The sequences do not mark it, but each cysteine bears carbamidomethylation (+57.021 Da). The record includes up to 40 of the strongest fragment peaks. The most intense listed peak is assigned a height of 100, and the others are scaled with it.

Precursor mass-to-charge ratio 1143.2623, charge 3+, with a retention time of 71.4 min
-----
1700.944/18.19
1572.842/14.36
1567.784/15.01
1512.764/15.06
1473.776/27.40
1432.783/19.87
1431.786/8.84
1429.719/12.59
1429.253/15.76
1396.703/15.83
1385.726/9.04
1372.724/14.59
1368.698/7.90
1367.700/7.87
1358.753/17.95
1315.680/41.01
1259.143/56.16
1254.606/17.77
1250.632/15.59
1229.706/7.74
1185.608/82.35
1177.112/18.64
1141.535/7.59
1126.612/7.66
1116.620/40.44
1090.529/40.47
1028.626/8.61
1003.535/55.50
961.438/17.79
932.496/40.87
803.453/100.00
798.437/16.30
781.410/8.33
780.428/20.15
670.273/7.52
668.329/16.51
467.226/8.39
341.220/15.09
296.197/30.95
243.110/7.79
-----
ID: LTVEQNIIFPNVDEDKVDELLAEPAFGAGKR
Confidence: 90%
Precursor mass error: -0.6 ppm
Backbone bonds with an ion: 13 of 30
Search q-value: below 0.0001
Order not shown by the fragments: L1-Q5, N6-I7, P10-D15, P24-R31
Explained peaks: 803.45 -> y8+, 1185.61 -> y22++, 1259.14 -> y23++, 1003.54 -> y10+, 1315.68 -> y24++, 932.50 -> y9+, 1116.62 -> y11+, 296.20 -> b3-H2O+, 1473.78 -> y14+, 780.43 -> b7-H2O+, 1700.94 -> y16+, 1358.75 -> y13+, 668.33 -> b6-NH3+, 798.44 -> b7+, 1429.25 -> y26++, 1250.63 -> y23-NH3++, 341.22 -> int NII, 1572.84 -> y15+, 781.41 -> b7-NH3+, 243.11 -> int QN, 1229.71 -> y12+, 670.27 -> int PNVDED

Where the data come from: The sample derives from Phaeodactylum tricornutum. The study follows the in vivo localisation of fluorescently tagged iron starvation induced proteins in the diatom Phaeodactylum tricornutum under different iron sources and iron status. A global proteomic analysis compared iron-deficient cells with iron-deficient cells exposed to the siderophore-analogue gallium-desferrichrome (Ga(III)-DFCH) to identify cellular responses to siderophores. Experimental condition: material: cells. Enzymatic digestion was performed using trypsin. Data acquired on Q Exactive Plus.